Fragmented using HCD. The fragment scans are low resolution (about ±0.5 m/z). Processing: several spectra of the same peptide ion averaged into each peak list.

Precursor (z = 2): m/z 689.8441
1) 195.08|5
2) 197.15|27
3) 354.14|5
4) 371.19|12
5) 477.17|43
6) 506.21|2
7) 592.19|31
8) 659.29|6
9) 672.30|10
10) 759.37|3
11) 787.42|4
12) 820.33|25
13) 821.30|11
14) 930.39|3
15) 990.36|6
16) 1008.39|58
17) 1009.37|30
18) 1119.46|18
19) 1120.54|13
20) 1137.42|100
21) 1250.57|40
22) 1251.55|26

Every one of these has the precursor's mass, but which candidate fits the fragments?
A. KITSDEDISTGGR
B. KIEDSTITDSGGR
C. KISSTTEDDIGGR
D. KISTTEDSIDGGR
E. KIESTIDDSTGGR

Chosen: E (KIESTIDDSTGGR). In terms of matched b and y ions, the counts are 3 for A, 6 for B, 2 for C, 2 for D and 10 for E.

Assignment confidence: 0.99
Peaks accounted for: b3-17 354.14, b3 371.19, y5 477.17, y6 592.19, b6 672.30, a7 759.37, b7 787.42, y8 820.33, y8 isotope 821.30, y10-18 990.36, y10 1008.39, y10 isotope 1009.37, y11-18 or a11 1119.46, y11 1137.42, y12 1250.57, y12 isotope 1251.55